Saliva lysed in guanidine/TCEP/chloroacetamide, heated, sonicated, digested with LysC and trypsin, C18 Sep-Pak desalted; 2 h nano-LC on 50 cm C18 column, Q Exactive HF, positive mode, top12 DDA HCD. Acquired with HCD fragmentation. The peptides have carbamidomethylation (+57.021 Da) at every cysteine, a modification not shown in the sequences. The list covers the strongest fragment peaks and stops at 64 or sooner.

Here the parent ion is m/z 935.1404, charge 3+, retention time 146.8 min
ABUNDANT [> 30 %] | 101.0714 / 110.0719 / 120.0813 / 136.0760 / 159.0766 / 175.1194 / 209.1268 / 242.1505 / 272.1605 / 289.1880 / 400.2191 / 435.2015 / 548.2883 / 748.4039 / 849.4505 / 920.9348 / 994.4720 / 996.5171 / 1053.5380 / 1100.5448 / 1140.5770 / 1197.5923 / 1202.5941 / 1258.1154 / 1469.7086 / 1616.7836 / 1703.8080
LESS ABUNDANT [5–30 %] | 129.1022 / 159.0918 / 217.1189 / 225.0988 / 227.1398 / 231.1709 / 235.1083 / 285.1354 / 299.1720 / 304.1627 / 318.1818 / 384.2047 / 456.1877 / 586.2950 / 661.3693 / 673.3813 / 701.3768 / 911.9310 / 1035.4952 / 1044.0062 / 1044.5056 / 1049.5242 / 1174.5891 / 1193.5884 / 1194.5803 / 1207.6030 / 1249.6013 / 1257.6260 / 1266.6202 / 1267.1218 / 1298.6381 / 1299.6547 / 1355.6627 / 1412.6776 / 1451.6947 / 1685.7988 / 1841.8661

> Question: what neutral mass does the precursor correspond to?
Take the m/z, subtract 1.00728, multiply what remains by 3, and you get 2802.399 Da.

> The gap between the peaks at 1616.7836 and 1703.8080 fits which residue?
The interval measures 87.0244 and matches serine (S), residue mass 87.0320.

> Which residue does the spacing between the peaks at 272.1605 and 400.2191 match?
Difference 128.0586, in line with glutamine (Q) (residue mass 128.0586).

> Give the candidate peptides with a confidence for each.
TGLQGFLVFHSFGGGTGSGFTSLLMER
Posterior probability: 99%
Alternatives: nothing close

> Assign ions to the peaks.
y7 = 849.4505, y9 = 1053.5380, y11 = 1197.5923, y23++ = 1202.5941, y6 = 748.4039, y15 = 1469.7086, immonium F = 120.0813, y17 = 1703.8080, y24-NH3++ = 1258.1154, b2 = 159.0766, b3 = 272.1605, y10 = 1140.5770, y19++ = 994.4720, y4 = 548.2883, y18++ = 920.9348, y3 = 435.2015, immonium Q = 101.0714, y1 = 175.1194, y8 = 996.5171, y16 = 1616.7836, internal LQ = 242.1505, y21++ = 1100.5448, immonium H = 110.0719, b4 = 400.2191, y14 = 1412.6776, y24++ 13C = 1267.1218, y20++ 13C = 1044.5056, y5 = 661.3693, internal FH = 285.1354, internal GFL = 318.1818, y13 = 1355.6627, y23-H2O++ = 1193.5884, y12 = 1298.6381, y17-H2O = 1685.7988, y18-H2O++ = 911.9310, y24-H2O++ = 1257.6260, y20++ = 1044.0062, y24++ = 1266.6202, internal HS = 225.0988, b6-H2O = 586.2950, internal VFH = 384.2047, y15-H2O = 1451.6947, y20-NH3++ = 1035.4952, internal SF = 235.1083, internal GLQ = 299.1720, y2 = 304.1627